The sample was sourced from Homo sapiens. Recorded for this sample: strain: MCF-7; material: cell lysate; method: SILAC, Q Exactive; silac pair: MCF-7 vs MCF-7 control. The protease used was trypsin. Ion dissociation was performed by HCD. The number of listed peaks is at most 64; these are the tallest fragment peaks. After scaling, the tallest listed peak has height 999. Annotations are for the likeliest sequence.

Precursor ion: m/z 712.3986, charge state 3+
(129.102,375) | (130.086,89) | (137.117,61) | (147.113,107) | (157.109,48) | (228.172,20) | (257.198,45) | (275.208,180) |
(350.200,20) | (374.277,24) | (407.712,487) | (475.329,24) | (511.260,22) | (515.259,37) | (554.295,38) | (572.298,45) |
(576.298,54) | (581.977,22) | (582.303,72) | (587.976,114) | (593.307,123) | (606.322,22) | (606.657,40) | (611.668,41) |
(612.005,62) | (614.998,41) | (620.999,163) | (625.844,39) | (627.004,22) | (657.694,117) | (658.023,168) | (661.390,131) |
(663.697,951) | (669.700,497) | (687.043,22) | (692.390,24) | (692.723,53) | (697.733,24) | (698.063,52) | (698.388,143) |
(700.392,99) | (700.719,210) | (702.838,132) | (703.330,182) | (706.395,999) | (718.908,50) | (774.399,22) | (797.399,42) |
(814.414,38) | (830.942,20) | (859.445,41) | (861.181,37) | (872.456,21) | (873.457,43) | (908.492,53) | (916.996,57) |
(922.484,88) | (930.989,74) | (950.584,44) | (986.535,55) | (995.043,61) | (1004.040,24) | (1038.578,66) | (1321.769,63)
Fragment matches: y1 +K at 147.113, y2 +K at 275.208, y3 +V at 374.277, y4 +T at 475.329, y9 at 950.584, y12 +SQR at 1321.769, y12(2+) at 661.390, y13(2+) +D at 718.908, b6(2+) at 350.200, b7 +D at 814.414, b7(2+) at 407.712, b9(2+) +SQ at 515.259, b10(2+) +R at 593.307, b14(2+) at 774.399, b15(2+) +L at 830.942, b17(2+) +TV at 930.989, b18(2+) +K at 995.043, y1-H2O at 129.102, y1-NH3 at 130.086, y2-H2O at 257.198, b7-NH3 at 797.399, b16-H2O(2+) at 872.456, b17-NH3(2+) at 922.484, b18-NH3(2+) at 986.535, precursor-H2O(3+) at 706.395
Matches:
#1 RAVSREDSQRPGAHLTVKK | firm, 99%
PTMs: none | Theoretical neutral mass: 2134.1719 Da | Error: +1.0 ppm | Bond coverage: 9 of 18 | Measured neutral mass: 2134.174 Da | Stretches of unproven order: R1-E6, S8-Q9, P11-H14